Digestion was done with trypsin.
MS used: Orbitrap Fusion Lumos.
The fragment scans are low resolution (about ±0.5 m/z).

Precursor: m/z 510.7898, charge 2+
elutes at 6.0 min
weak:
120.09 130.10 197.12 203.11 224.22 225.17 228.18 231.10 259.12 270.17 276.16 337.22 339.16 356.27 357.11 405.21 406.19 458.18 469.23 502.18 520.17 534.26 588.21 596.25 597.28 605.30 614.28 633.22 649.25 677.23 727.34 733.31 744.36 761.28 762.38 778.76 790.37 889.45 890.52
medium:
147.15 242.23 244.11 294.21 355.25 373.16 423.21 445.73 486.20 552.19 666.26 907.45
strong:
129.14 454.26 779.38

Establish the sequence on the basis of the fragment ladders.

Taking the precursor at m/z 510.7898 with its charge of 2+, we get a neutral mass of 1019.565 Da.

y ions read from the C-terminal end; the starting point is water plus a proton (19.018):
y1 147.15: +128.13 = K/Q
y2 294.21: +147.06 = F
y3 423.21: +129.00 = E
y4 552.19: +128.98 = E
y5 666.26: +114.07 = N
y6 779.38: +113.12 = L/I
y7 907.45: +128.07 = K/Q
Beyond the last y ion, up to the whole peptide (MH+): 113.12 = L/I

Start at 1.007 (a proton) and follow the b series from the N-terminus:
b2 242.23: +241.22 = possibly K/Q + L/I (order not shown)
b3 355.25: +113.02 = L/I
b 727.34: +372.09 = a mass that would fit W + W
MH+ - H2O - last b ion: 275.22 = possibly C(+57.02) + D, or F + K/Q, or K/Q + M(+15.99) (order not shown)

matched_peptide = IKINEEFK; calculated_mass = 1019.565 Da. The ladders do not distinguish L from I or K from Q.

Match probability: 99%
Fragment assignments: 120.09: immonium F | 129.14: y1-H2O | 147.15: y1 | 225.17: b2-NH3 | 242.23: b2 | 276.16: y2-H2O | 294.21: y2 | 355.25: b3 | 356.27: b3 13C | 405.21: y3-H2O | 423.21: y3 | 445.73: y7-H2O++ or y7-NH3++ | 454.26: y7++ | 534.26: y4-H2O | 552.19: y4 | 649.25: y5-NH3 | 666.26: y5 | 727.34: b6 | 761.28: y6-H2O | 779.38: y6 | 907.45: y7